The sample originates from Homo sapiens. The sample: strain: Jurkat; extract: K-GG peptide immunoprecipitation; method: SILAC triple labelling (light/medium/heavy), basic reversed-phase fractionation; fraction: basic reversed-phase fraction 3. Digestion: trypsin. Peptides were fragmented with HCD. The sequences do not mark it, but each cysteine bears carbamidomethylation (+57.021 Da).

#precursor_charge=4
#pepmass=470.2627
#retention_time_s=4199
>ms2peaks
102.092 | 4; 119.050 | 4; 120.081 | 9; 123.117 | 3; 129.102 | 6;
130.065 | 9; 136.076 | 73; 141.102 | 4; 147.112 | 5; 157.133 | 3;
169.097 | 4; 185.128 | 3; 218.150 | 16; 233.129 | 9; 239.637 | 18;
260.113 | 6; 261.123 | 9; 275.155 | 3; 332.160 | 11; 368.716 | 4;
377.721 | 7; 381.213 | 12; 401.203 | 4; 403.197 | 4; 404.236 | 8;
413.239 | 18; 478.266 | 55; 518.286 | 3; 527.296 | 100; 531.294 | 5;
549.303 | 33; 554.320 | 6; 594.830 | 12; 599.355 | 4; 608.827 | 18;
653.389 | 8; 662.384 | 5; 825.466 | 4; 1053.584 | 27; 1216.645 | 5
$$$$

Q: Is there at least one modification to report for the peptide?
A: No, none.

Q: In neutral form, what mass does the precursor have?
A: Evaluating 4 × (m/z − 1.00728) gives 1877.022 Da.

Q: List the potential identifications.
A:
#1 FRLHVTALDYLAPYAK	99%

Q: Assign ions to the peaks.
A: b9 2+ (527.296), Y immonium (136.076), y4 (478.266), y5 (549.303), b9 (1053.584), y4 2+ (239.637), b10 2+ (608.827), b7 2+ (413.239), y2 (218.150), y3 (381.213), int APY (332.160), int PY-CO (233.129), int PY (261.123), F immonium (120.081), b5 (653.389), b7-H2O 2+ (404.236), b6 2+ (377.721), y1-H2O (129.102), b4 (554.320), b10 (1216.645), y6 (662.384), y1 (147.112), b6-H2O 2+ (368.716), b7 (825.466), int AP (169.097), int TALD (401.203), int APYA (403.197), int AP-CO (141.102), int AL-CO (157.133), int AL (185.128), y5 2+ (275.155), b9-H2O 2+ (518.286)

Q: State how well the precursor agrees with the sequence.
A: The error is +0.9 ppm relative to the theoretical m/z of 470.2623.

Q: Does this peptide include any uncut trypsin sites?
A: 1 (after R2).

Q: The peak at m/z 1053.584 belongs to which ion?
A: At m/z 1053.584: b9, corresponding to the first 9 residues (FRLHVTALD), charge 1+.